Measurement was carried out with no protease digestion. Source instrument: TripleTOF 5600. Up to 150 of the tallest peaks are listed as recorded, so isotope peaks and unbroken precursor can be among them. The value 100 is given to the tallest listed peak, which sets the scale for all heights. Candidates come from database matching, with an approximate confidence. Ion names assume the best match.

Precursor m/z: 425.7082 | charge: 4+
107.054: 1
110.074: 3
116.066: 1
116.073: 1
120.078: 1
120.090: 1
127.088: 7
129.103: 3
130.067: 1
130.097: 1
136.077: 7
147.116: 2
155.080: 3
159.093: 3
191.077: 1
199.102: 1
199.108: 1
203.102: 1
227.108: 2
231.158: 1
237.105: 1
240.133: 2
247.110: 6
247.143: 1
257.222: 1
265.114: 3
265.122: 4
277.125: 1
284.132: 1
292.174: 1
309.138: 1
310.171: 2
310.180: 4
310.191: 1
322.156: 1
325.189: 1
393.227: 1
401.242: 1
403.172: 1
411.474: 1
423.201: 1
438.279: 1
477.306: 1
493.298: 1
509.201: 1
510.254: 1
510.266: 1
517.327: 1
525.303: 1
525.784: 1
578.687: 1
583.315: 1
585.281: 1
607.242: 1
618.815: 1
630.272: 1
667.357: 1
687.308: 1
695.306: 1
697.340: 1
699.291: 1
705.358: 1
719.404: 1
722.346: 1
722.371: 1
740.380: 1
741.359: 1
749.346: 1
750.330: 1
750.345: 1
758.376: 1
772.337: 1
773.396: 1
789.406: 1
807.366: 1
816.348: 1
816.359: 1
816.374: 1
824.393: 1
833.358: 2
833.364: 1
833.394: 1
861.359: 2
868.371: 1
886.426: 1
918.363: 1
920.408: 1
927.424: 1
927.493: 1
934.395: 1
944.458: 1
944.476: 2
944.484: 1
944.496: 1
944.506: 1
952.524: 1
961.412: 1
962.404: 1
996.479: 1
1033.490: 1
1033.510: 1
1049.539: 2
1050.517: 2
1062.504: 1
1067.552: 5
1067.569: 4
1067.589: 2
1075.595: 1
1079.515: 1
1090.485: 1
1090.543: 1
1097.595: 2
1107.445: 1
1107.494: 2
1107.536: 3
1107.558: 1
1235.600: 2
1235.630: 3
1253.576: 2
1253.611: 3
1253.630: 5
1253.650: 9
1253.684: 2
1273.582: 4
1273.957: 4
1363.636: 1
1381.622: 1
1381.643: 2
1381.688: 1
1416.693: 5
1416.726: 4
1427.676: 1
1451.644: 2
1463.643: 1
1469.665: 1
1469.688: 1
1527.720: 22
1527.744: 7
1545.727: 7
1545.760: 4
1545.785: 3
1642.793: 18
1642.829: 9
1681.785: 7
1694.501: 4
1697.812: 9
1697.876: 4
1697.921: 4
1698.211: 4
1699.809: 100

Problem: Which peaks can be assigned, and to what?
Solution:
147.12,y1
310.18,y2
438.28,y3
952.52,y7
1067.55,y8
1253.63,y9
1416.69,y10
1545.73,y11
1642.79,y12
155.08,b2
284.13,b3
129.10,y1-H2O
325.19,y5-H2O++
1049.54,y8-H2O
1050.52,y8-NH3
1235.63,y9-H2O
618.82,y9-NH3++
1527.72,y11-H2O
687.31,b11-NH3++
127.09,a2
1699.81,prec
136.08,imm. Y
159.09,imm. W

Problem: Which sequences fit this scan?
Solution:
  GPEYWDRETQKYK (almost certain)